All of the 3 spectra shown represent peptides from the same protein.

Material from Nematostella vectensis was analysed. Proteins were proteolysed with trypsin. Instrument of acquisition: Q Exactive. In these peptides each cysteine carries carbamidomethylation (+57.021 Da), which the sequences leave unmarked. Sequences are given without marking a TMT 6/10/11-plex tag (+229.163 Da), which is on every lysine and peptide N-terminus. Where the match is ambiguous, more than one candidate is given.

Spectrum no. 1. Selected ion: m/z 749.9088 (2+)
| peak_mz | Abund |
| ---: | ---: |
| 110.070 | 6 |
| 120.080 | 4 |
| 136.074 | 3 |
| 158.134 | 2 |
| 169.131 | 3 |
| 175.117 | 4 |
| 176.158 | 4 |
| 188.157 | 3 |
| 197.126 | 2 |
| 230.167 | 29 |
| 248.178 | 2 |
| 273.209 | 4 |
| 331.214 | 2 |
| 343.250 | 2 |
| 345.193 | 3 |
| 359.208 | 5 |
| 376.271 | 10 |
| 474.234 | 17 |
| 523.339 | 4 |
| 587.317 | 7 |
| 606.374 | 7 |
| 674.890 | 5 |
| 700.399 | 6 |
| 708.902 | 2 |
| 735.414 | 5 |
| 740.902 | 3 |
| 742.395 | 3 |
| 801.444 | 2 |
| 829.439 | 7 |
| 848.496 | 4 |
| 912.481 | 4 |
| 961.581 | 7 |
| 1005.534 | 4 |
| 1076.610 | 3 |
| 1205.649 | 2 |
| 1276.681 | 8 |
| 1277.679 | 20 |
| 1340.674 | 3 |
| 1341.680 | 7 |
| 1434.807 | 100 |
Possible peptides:
* EDLLEM[Oxidation]FK (confidence 99%)
Peak assignments: 120.08 immonium F; 230.17 intact tag; 331.21 a1+; 359.21 b1+; 376.27 y1+; 474.23 b2+; 523.34 y2+; 587.32 b3+; 606.37 y3-CH4SO+; 700.40 b4+; 735.41 y4-CH4SO+; 740.90 parent-H2O++; 801.44 a5+; 829.44 b5+; 848.50 y5-CH4SO+; 912.48 b6-CH4SO+; 961.58 y6-CH4SO+; 1076.61 y7-CH4SO+

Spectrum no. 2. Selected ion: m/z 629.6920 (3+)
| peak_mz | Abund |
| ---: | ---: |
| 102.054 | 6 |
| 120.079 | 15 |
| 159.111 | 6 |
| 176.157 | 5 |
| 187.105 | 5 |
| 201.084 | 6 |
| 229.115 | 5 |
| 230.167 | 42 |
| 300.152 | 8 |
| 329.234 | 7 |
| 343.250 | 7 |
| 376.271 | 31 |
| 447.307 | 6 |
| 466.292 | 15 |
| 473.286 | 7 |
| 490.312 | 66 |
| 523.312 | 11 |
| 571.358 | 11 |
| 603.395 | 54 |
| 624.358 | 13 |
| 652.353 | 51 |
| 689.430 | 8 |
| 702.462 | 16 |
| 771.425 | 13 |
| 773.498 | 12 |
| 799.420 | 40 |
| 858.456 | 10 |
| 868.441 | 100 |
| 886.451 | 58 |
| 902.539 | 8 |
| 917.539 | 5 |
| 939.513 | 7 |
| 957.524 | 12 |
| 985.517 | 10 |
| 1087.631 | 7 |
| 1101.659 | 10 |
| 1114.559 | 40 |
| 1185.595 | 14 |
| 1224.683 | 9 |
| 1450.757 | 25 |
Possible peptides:
* VHGEFSVEAVLNK (confidence 99%)
Peak assignments: 102.05 immonium E; 120.08 immonium F; 159.11 internal SV-CO; 187.11 internal SV; 201.08 internal EA; 229.12 internal VE; 230.17 intact tag; 300.15 internal VEA; 329.23 b1+; 376.27 y1+; 466.29 b2+; 473.29 y2-NH3+; 490.31 y2+; 523.31 b3+; 603.40 y3+; 624.36 a4+; 652.35 b4+; 702.46 y4+; 771.43 a5+; 773.50 y5+; 799.42 b5+; 858.46 a6+; 868.44 b6-H2O+; 886.45 b6+; 902.54 y6+; 957.52 a7+; 985.52 b7+; 1114.56 b8+; 1185.60 b9+

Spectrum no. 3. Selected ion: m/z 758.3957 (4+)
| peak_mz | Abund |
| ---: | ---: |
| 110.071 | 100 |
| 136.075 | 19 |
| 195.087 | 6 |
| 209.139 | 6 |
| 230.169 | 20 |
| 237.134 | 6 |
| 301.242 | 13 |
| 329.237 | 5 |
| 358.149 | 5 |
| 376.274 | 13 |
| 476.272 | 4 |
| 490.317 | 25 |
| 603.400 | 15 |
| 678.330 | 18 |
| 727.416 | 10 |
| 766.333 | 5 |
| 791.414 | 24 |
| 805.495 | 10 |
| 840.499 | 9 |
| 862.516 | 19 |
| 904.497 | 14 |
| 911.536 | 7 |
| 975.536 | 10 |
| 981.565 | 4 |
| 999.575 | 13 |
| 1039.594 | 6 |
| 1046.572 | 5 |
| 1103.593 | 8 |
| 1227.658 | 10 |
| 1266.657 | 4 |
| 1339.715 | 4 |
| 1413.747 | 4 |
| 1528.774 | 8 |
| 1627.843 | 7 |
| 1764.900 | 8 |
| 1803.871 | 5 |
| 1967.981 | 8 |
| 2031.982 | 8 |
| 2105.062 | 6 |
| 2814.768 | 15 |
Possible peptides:
* VM[Oxidation]SDILAAGYHVDADLDHGTTLNK (confidence 99%)
Peak assignments: 110.07 immonium H; 136.08 immonium Y; 195.09 internal HG; 209.14 internal HV-CO; 230.17 intact tag; 237.13 internal HV; 301.24 a1+; 329.24 b1+; 358.15 internal GYH; 376.27 y1+; 476.27 b2+; 490.32 y2+; 603.40 y3+; 678.33 b4+; 727.42 b5-CH4SO+; 791.41 b5+; 805.50 y5+; 840.50 b6-CH4SO+; 862.52 y6+; 904.50 b6+; 911.54 b7-CH4SO+; 975.54 b7+; 981.57 y7-H2O+; 999.58 y7+; 1039.59 b9-CH4SO+; 1046.57 b8+; 1103.59 b9+; 1266.66 b10+; 1339.72 b11-CH4SO+; 1413.75 y11+; 1528.77 y12+; 1627.84 y13+; 1764.90 y14+; 1803.87 b15+; 1967.98 b17-CH4SO+; 2031.98 b17+

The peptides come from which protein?
threonine--tRNA ligase (NEMVEDRAFT_v1g219591, A7SYN6).

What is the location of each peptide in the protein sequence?
EDLLEMFK (60-67), VMSDILAAGYHVDADLDHGTTLNK (473-496), VHGEFSVEAVLNK (531-543).

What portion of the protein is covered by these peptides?
45 of 559 residues; coverage 8%.